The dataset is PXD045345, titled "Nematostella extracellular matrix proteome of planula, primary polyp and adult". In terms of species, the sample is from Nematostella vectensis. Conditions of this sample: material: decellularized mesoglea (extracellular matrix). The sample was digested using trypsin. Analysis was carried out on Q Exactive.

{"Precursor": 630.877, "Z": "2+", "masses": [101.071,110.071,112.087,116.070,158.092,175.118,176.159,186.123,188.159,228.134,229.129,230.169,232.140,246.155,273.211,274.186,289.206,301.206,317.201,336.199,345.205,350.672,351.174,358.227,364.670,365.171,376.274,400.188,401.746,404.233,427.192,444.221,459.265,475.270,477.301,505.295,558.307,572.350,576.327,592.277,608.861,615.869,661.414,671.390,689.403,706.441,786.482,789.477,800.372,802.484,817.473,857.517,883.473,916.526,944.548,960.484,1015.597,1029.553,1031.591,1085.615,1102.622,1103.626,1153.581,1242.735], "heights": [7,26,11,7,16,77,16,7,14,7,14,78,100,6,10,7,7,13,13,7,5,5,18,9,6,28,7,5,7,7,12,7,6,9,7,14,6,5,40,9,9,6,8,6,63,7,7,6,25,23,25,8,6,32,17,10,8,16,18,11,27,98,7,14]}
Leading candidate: (+229.16)-SSATLINVAR, 99%
Modified residues: a TMT 6/10/11-plex tag on the N-terminus
Formula: C51[13C]4H98N15[15N]O17
Cleavages seen: 8 of 9
Neutral mass: 1259.739 Da
Order taken from the database: T4-L5
Explained peaks: 112.087 -> immonium R-NH3 | 158.092 -> y1-NH3 | 175.118 -> y1 | 229.129 -> y2-NH3 | 230.169 -> tag ion | 246.155 -> y2 | 289.206 -> a1 | 317.201 -> b1 | 404.233 -> b2 | 459.265 -> y4 | 475.270 -> b3 | 558.307 -> b4-H2O | 572.350 -> y5 | 671.390 -> b5-H2O | 689.403 -> b5 | 786.482 -> y7 | 802.484 -> b6 | 857.517 -> y8 | 916.526 -> b7 | 944.548 -> y9 | 1015.597 -> b8